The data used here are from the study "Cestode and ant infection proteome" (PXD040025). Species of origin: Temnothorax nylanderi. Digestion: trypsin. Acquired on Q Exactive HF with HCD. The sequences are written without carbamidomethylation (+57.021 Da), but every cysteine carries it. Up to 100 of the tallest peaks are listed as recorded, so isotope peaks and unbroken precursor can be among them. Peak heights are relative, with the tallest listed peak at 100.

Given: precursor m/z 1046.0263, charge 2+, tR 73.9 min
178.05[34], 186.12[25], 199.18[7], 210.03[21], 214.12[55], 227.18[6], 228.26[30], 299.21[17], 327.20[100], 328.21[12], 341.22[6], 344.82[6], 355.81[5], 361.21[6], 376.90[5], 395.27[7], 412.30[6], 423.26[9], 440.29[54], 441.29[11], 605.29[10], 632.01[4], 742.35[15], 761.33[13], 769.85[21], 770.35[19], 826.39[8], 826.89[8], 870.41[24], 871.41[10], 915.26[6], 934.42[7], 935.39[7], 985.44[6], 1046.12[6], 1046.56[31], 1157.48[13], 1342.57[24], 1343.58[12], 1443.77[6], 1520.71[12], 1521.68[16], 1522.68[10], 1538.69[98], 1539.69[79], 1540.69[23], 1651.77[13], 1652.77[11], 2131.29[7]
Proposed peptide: NVLLLPVGQGDDGAHSQNEK
Probability correct: 99%
Mods: none | Molecular formula: C88H143N27O32 | Bonds covered: 10 of 19 | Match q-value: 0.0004 | Neutral mass: 2090.038 Da
Fragment assignments:
186.12: a2
199.18: LL-CO internal
214.12: b2
227.18: LL internal
299.21: a3
327.20: b3
328.21: b3 isotope
412.30: a4
423.26: b4-NH3
440.29: b4
441.29: b4 isotope
605.29: y5
742.35: y6
761.33: y15-NH3++
769.85: y15++
770.35: y15++ isotope
826.39: y16++
826.89: y16++ isotope
870.41: y8
871.41: y8 isotope
985.44: y9
1157.48: y11
1342.57: y13
1343.58: y13 isotope
1521.68: y15-NH3
1522.68: y15-NH3 isotope
1538.69: y15
1539.69: y15 isotope
1540.69: y15 2nd isotope
1651.77: y16
1652.77: y16 isotope